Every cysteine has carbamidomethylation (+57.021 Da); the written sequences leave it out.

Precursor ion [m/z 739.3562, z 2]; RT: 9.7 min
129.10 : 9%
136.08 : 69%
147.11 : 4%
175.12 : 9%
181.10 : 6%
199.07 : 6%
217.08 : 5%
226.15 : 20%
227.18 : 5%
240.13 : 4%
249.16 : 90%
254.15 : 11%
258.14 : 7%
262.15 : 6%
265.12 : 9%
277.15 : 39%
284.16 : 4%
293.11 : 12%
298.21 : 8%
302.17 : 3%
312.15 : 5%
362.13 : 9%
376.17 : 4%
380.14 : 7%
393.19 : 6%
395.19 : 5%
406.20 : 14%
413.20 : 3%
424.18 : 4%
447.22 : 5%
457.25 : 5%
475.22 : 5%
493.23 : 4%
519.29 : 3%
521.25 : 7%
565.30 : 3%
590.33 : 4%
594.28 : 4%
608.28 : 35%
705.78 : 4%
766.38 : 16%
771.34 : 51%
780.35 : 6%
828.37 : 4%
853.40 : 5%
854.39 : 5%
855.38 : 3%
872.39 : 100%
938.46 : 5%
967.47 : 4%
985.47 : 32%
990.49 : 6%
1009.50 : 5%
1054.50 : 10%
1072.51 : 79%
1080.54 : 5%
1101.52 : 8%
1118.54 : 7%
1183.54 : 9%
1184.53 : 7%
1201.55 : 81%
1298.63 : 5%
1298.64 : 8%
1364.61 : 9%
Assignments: [(175.12, "y1 +R"), (262.15, "y2 +S"), (393.19, "y3 +M"), (521.25, "y4 +Q"), (608.28, "y5 +S"), (771.34, "y6 +Y"), (872.39, "y7 +T"), (985.47, "y8 +L"), (1072.51, "y9 +S"), (1201.55, "y10 +E"), (1364.61, "y11 +Y"), (277.15, "b2 +LY"), (493.23, "b4 +ES"), (376.17, "y3-NH3"), (967.47, "y8-H2O"), (1054.50, "y9-H2O"), (1183.54, "y10-H2O"), (475.22, "b4-H2O"), (249.16, "a2"), (199.07, "internal-ES-H2O"), (217.08, "internal-ES"), (265.12, "internal-TY"), (293.11, "internal-YE"), (302.17, "internal-SLT"), (362.13, "internal-YES-H2O"), (380.14, "internal-YES"), (136.08, "immonium Y")]
Shortlist:
  LYESLTYSQMSR | 99%
Molecular formula: C64H100N16O22S
Error: +4.0 ppm
Bonds covered: 11 of 11
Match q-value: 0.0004
Residues whose order the peaks leave open: none

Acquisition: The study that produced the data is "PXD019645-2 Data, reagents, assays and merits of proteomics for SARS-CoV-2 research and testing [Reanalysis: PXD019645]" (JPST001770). Protease for the digest: trypsin. The mass spectrometer was Orbitrap Fusion Lumos.